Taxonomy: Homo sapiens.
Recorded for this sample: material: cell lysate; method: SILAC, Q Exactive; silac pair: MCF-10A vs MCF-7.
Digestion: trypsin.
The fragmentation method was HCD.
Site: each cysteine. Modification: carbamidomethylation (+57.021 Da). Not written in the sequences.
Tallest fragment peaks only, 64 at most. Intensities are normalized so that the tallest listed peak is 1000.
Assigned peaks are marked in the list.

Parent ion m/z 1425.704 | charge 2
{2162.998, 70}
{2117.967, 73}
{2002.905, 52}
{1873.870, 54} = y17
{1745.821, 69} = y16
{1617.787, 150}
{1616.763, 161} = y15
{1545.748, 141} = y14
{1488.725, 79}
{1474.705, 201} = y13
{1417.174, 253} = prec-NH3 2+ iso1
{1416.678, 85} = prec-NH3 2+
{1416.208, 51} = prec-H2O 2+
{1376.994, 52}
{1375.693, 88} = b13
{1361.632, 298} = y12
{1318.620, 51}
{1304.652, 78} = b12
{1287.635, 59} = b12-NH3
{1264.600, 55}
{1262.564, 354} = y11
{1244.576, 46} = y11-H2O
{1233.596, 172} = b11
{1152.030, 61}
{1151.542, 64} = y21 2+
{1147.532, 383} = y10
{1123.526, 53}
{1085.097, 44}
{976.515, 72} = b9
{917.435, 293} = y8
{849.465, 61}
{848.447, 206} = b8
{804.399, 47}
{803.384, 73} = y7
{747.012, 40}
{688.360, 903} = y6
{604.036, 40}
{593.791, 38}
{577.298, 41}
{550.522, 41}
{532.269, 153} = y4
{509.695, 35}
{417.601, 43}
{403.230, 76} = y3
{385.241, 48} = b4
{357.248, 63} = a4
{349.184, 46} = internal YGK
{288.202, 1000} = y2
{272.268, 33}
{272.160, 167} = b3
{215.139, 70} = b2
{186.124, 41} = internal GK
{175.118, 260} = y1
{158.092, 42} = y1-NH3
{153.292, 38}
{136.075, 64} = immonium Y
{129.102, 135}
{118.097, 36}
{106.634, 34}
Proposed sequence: TLGLYGKDQQEAALVDMVNDGVEDLR with an M+1 precursor
How sure: good
Chemical formula: C121H197N33O44S
Calculated monoisotopic mass: 2848.3913 Da
Share of listed intensity explained: 81%
Bonds covered: 20 of 25
Source protein: Glutathione S-transferase P (GSTP1, P09211)
Location: 76-101
Neutral mass: 2849.393 Da (M+1 peak)